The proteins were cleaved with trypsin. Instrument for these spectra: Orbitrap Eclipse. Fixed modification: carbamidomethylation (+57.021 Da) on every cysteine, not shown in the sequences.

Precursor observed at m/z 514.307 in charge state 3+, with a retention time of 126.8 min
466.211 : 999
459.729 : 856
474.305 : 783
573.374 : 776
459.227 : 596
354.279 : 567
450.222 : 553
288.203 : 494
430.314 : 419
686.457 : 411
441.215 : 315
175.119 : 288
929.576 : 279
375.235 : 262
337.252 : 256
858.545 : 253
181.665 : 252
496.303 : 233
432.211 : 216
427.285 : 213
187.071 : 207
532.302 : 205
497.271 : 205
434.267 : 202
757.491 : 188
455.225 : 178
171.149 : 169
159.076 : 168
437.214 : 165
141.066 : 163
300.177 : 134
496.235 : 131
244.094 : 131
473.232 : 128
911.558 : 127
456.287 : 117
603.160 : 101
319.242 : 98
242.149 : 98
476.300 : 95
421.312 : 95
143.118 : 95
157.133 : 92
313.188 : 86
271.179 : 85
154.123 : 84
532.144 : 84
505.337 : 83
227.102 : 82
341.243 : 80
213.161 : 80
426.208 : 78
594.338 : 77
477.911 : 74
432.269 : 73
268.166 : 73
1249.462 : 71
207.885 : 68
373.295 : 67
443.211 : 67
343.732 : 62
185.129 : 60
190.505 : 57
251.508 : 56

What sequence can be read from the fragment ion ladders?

The uncharged mass of the precursor at m/z 514.307 (3+) is 1539.899 Da.

Reading from the C-terminal end, the y series starts at water plus a proton (19.018):
y1 175.119: +156.101 = R
y2 288.203: +113.084 = L/I
y3 375.235: +87.032 = S
y4 474.305: +99.070 = V
y5 573.374: +99.069 = V
y6 686.457: +113.083 = L/I
y7 757.491: +71.034 = A
y8 858.545: +101.054 = T
y9 929.576: +71.031 = A
Delta (MH+ - last y): 611.33 = an unresolved gap

b ladder (N-terminus first), start = proton (1.007):
b ion 187.071: +186.064 = a gap that could be W, or A + D, or E + G
b ion 244.094: +57.023 = G

Joining the ladders at b 244.094 and y 929.576: 368.24 = an unresolved gap

Together the steps give {186.064}G{368.24}ATALVVSLR, with each open stretch written as its mass. Any L could be I.

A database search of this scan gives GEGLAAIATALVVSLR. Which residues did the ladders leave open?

GE weighs 186.064, for the gap of 186.064.
LAAI weighs 368.242, for the gap of 368.24.
The whole peptide comes to 1539.898 Da, against 1539.899 measured.

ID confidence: firm, 99%
Annotated peaks: [(175.119, "y1"), (288.203, "y2"), (375.235, "y3"), (474.305, "y4"), (573.374, "y5"), (686.457, "y6"), (343.732, "y6++"), (757.491, "y7"), (858.545, "y8"), (929.576, "y9"), (187.071, "b2"), (244.094, "b3"), (271.179, "y2-NH3"), (456.287, "y4-H2O"), (911.558, "y9-H2O"), (159.076, "a2"), (242.149, "internal-GLA"), (313.188, "internal-GLAA")]